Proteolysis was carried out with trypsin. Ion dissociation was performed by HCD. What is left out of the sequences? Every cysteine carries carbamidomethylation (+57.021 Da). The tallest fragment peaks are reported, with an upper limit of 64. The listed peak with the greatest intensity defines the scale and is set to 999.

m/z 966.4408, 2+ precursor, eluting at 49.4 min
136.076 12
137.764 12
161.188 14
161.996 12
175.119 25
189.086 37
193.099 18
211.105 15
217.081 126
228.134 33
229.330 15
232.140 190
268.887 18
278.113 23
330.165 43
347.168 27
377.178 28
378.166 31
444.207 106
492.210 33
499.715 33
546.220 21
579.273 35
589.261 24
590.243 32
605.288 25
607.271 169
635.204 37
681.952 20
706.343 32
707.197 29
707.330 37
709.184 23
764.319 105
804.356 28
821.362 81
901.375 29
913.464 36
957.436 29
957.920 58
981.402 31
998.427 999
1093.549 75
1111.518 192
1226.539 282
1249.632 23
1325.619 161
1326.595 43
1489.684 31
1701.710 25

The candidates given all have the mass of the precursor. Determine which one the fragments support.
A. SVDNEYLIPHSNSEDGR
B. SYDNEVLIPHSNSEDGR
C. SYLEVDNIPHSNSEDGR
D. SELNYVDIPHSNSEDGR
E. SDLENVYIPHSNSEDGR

Answer: D

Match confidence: 0.99
Fragment matches:
- 998.43: y9
- 1226.54: y11
- 1111.52: y10
- 232.14: y2
- 607.27: b5
- 1325.62: y12
- 217.08: b2
- 444.21: b4
- 764.32: y7
- 821.36: b7
- 957.92: precursor-NH3++
- 330.17: b3
- 189.09: a2
- 579.27: a5
- 228.13: internal LN
- 499.72: y9++
- 492.21: internal NYVD
- 706.34: b6
- 590.24: b5-NH3
- 981.40: y9-NH3
- 378.17: internal YVD
- 957.44: precursor-H2O++
- 901.38: y8
- 347.17: y3
- 175.12: y1
- 589.26: b5-H2O
- 278.11: internal NY
- 546.22: y5-NH3
- 136.08: immonium Y